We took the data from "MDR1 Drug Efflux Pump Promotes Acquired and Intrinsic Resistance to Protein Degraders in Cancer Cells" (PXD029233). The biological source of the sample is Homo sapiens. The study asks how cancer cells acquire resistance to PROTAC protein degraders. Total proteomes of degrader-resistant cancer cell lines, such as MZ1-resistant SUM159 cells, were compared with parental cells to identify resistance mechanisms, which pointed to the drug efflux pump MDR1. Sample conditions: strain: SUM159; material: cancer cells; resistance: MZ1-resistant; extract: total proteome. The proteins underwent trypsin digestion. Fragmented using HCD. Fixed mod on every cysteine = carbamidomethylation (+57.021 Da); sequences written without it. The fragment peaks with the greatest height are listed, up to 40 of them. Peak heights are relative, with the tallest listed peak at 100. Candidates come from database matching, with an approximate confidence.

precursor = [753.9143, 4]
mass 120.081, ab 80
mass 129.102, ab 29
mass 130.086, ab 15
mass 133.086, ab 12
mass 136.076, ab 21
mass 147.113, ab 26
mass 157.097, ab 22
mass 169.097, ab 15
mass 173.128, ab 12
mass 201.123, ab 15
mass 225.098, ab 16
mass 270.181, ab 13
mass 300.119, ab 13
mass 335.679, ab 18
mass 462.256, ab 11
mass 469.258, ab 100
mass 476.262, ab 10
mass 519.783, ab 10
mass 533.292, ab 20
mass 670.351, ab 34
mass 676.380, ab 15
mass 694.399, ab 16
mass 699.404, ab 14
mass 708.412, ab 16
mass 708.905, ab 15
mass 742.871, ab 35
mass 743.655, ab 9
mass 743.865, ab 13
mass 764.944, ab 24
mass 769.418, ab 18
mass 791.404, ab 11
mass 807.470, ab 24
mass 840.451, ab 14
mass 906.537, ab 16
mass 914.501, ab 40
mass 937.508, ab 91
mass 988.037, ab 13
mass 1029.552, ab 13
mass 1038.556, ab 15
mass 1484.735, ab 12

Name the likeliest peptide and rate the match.
1) [+43.0058]-LLSHSLLVTLASHLPSDFTPAVHASLDK, probability 0.90

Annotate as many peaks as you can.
[(469.258, "y9++"), (937.508, "y9"), (120.081, "imm. F"), (914.501, "b17++"), (742.871, "y14++"), (670.351, "y6"), (129.102, "a1"), (147.113, "y1"), (807.470, "b7"), (764.944, "b14++"), (157.097, "b1"), (533.292, "y5"), (769.418, "y7"), (335.679, "y6++"), (906.537, "b8"), (225.098, "int. SH"), (1038.556, "y10"), (676.380, "b6-H2O"), (201.123, "int. LS"), (130.086, "y1-NH3"), (169.097, "int. PA"), (699.404, "b13-H2O++"), (840.451, "y8"), (300.119, "int. PSD"), (1029.552, "b19-H2O++"), (988.037, "b18++"), (270.181, "b2"), (1484.735, "y14"), (173.128, "int. LS-CO"), (462.256, "y4"), (476.262, "b4-H2O"), (519.783, "y10++")]

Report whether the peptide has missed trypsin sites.
Zero.

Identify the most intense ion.
m/z 469.258 is assigned as y9++, that is, the last 9 residues (PAVHASLDK), charge 2+.